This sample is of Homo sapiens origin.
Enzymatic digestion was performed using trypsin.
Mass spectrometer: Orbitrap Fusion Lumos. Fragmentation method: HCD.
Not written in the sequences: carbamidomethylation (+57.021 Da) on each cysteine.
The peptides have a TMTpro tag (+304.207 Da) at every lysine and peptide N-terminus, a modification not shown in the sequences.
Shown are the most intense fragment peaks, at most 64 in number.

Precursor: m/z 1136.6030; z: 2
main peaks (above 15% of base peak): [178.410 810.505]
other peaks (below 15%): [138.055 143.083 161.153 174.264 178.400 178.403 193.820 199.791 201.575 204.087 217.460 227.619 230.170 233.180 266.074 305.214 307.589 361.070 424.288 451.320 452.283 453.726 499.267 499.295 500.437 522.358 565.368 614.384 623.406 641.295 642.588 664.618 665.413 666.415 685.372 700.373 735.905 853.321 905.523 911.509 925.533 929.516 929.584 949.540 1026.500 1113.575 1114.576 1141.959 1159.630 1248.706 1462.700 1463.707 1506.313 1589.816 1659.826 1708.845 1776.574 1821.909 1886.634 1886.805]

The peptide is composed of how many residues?
It has 15 residues.

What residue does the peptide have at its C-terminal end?
Lysine, K.

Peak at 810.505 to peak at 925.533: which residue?
It works out to 115.028, which fits aspartate (D) (residue mass 115.027).

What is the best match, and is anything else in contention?
FITSSASDFSDPVYK
Certainty: 99%

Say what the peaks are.
intact tag 305.214
a1 424.288
y1 451.320
b1 452.283
b2 565.368
y2 614.384
b3 666.415
y4 810.505
b6 911.509
y5 925.533
b8 1113.575
b8 isotope 1114.576
y7 1159.630
b11 1462.700
b11 isotope 1463.707

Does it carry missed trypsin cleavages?
It has none.

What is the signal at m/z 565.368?
The ion at m/z 565.368 is b2, corresponding to the first 2 residues (FI), charge 1+.